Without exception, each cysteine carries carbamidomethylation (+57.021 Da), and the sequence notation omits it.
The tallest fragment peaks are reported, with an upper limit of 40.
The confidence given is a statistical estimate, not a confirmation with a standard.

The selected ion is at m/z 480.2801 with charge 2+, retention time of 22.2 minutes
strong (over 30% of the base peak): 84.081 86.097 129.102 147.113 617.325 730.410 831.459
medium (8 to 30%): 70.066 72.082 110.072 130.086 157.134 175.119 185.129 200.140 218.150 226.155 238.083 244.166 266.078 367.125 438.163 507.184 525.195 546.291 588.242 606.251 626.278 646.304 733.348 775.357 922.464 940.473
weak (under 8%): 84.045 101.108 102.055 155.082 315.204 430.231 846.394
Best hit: KTIAEIER
Certainty: 0.99
Chemical formula: C41H74N12O14; Precursor mass error: +0.9 ppm; Matched intensity: 39%; Bond coverage: 5 of 7; Order not fixed by the main ion series: E5-E7
Fragment ions: 84.045 Imm-E-H2O | 84.081 Imm-K-NH3 | 86.097 Imm-L/I | 101.108 a1 | 102.055 Imm-E | 175.119 y1 | 546.291 y4 | 617.325 y5 | 730.410 y6 | 831.459 y7

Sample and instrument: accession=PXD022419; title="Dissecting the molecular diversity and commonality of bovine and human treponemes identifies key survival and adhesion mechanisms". Recorded for this sample: organism: Treponema phagedenis; material: cell pellet. Proteolytic enzyme: trypsin. Recorded on Q Exactive.